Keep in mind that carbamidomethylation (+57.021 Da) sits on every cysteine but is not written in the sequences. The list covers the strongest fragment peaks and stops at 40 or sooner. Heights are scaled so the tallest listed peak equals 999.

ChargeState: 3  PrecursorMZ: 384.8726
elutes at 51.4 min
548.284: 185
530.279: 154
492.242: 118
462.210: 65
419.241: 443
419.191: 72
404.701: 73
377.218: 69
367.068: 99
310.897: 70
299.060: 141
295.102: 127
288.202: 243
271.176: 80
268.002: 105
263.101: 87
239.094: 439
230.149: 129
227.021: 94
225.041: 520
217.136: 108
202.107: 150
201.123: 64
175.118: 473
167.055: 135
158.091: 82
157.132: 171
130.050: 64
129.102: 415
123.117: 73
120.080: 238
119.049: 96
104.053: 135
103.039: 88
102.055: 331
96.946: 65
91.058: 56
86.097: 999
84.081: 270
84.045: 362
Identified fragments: y1+ +R (175.118), y2+ +I (288.202), y3+ +M (419.241), y4+ +E (548.284), b2+ +TK (230.149), b3+ +F (377.218), b4+ +D (492.242), y1-NH3+ (158.091), y2-NH3+ (271.176), internal-FD (263.101), imm E-H2O (84.045), imm K-NH3 (84.081), imm L/I (86.097), imm E (102.055), imm M (104.053), imm F (120.080)
Hits:
- TKFDLEMIR [0.99]
Modified residues: none | Calculated mass: 1151.6009 Da | Intensity explained: 55% | Backbone bonds with an ion: 7 of 8 | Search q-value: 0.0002 | Protein: UvrABC system protein B (uvrB, A0A0K2GG86) | Species: Nitrospira moscoviensis

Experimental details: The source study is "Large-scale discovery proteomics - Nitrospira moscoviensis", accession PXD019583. Organism: Nitrospira moscoviensis. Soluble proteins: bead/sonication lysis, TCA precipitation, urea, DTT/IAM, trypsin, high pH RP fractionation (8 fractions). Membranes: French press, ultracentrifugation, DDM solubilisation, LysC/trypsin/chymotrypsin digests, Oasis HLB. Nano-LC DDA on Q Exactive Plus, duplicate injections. The sample: run type: fraction series; strain: M-1; genome: NZ_CP011801.1; material: cells; medium: NOB mineral salts medium with nitrite; setting: membrane bioreactor, steady state; extract: soluble protein fraction, high pH reversed-phase fractionated; fraction: high pH fraction 5. The proteins had been digested by trypsin.